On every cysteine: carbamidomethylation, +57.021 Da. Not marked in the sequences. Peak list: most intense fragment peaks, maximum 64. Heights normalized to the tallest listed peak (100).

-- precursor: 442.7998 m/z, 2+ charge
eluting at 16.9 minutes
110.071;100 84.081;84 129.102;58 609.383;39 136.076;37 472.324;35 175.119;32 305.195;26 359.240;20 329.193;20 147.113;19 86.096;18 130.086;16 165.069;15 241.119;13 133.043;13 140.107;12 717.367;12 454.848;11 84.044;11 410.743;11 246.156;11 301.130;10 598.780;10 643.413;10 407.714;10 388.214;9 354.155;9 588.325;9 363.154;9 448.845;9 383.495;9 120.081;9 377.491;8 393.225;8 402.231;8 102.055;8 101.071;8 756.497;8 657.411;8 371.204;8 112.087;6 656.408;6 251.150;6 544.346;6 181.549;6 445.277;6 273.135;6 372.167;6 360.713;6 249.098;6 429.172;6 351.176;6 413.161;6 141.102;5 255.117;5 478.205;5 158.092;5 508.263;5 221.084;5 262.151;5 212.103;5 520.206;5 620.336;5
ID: KLVVK(+56.03)GGK
Certainty: 0.40
Observed mass: 883.585 Da
Matched peaks:
110.071;100(?) 84.081;84(immonium K-NH3) 129.102;58(y1-H2O) 609.383;39(?) 136.076;37(?) 472.324;35(?) 175.119;32(?) 305.195;26(?) 359.240;20(?) 329.193;20(?) 147.113;19(y1) 86.096;18(immonium L/I) 130.086;16(y1-NH3) 165.069;15(?) 241.119;13(?) 133.043;13(?) 140.107;12(?) 717.367;12(?) 454.848;11(?) 84.044;11(?) 410.743;11(?) 246.156;11(?) 301.130;10(?) 598.780;10(?) 643.413;10(y6) 407.714;10(?) 388.214;9(?) 354.155;9(?) 588.325;9(?) 363.154;9(?) 448.845;9(?) 383.495;9(?) 120.081;9(?) 377.491;8(?) 393.225;8(?) 402.231;8(?) 102.055;8(?) 101.071;8(?) 756.497;8(y7) 657.411;8(?) 371.204;8(?) 112.087;6(?) 656.408;6(?) 251.150;6(?) 544.346;6(y5) 181.549;6(?) 445.277;6(y4) 273.135;6(?) 372.167;6(?) 360.713;6(?) 249.098;6(?) 429.172;6(?) 351.176;6(?) 413.161;6(?) 141.102;5(?) 255.117;5(?) 478.205;5(?) 158.092;5(?) 508.263;5(?) 221.084;5(?) 262.151;5(?) 212.103;5(?) 520.206;5(?) 620.336;5(?)

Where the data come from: The study's record names Escherichia coli and Homo sapiens. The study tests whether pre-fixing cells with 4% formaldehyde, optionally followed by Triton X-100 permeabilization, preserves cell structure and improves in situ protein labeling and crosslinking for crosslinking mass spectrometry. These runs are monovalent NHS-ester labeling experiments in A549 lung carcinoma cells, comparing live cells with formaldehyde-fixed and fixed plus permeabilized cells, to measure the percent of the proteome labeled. Conditions of this sample: strain: A549; material: cells; treatment: no fixation; dose: 1 mM labeling reagent; time: 30 min labeling; medium: Ham's F-12K with 10% FBS. Enzymatic digestion was performed using trypsin. Mass spectrometer Orbitrap Eclipse, fragmentation HCD.